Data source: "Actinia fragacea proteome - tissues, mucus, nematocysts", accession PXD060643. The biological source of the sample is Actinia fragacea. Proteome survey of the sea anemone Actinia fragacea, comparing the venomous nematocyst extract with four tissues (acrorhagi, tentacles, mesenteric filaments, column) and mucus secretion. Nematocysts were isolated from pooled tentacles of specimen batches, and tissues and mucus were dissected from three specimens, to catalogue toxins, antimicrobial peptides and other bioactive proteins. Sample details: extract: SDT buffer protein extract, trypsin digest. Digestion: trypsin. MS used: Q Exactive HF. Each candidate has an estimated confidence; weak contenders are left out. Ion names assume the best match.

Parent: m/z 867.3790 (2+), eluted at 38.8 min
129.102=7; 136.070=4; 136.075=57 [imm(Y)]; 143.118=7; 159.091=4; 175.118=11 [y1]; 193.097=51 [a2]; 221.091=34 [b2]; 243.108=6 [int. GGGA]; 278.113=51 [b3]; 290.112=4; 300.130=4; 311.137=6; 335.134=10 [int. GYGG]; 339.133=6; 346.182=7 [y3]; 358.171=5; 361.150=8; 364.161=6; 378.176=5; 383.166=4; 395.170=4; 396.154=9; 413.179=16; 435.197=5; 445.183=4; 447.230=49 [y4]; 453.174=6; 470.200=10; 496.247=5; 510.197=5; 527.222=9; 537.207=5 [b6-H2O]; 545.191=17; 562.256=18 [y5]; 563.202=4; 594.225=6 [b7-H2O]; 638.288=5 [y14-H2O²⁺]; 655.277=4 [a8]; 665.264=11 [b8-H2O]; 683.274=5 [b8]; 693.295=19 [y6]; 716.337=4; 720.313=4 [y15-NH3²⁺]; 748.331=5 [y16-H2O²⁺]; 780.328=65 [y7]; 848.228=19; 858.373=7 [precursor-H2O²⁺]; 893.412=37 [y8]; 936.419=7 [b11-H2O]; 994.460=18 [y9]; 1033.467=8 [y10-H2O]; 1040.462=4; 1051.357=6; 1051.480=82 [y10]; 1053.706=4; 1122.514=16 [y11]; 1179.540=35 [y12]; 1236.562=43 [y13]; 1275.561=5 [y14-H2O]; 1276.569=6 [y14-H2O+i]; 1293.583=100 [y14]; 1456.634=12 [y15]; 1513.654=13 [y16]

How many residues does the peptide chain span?
Residues: 18.

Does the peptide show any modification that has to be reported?
The answer is no.

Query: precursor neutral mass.
Computed: 1732.743 Da. Method: (m/z − 1.00728) × 2.

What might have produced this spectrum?
1) GYGYGGGAGTLSMDTGNR (99%)